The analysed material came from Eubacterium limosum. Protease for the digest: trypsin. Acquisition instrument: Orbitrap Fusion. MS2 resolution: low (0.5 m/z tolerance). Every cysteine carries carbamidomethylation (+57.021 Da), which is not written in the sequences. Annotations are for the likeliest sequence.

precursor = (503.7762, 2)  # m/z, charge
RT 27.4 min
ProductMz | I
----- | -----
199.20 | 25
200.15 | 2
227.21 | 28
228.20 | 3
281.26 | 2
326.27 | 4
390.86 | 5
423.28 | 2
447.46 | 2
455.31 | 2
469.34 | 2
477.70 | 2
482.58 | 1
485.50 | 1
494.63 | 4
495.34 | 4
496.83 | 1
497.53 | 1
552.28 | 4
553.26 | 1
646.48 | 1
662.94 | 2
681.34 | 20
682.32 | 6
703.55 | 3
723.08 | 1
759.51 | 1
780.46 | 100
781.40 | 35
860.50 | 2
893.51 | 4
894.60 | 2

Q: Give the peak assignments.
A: y6 = 780.46 | y6 isotope = 781.40 | b2 = 227.21 | a2 = 199.20 | y5 = 681.34 | y5 isotope = 682.32 | y6++ = 390.86 | b3 = 326.27 | y7 = 893.51 | y4 = 552.28 | b7 = 860.50 | b4 = 455.31 | y3 = 423.28 | y7 isotope = 894.60 | y4 isotope = 553.26

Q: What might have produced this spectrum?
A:
- LLVEEFEK (99%)

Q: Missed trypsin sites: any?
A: No missed sites.

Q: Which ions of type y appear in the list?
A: y3, y4, y5, y6 and y7.

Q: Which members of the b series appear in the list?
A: b2, b3, b4 and b7.